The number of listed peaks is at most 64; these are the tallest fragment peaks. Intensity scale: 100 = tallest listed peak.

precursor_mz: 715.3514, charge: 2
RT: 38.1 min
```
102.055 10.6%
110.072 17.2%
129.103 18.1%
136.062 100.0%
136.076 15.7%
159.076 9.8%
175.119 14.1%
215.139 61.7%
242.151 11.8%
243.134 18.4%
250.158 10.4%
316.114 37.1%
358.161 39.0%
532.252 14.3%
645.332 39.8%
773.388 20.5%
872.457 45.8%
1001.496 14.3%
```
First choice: LEDAEVQLENNR
Conf.: 0.99
Close rivals: -
Mods: none | Monoisotopic mass: 1428.6845 Da | Precursor mass error: +2.6 ppm | Share of listed intensity explained: 66% | Bonds covered: 8 of 11 | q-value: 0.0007 | Neutral mass: 1428.688 Da | Order not fixed by the main ion series: L1-E2, E9-N11
Peak identities:
175.12,y1
532.25,y4
645.33,y5
773.39,y6
872.46,y7
1001.50,y8
243.13,b2
358.16,b3
215.14,a2
242.15,internal QL
316.11,internal EDA
102.06,imm. E

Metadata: The sample material stems from Klebsiella pneumoniae. Proteolysis was carried out with trypsin. Run on TripleTOF 5600.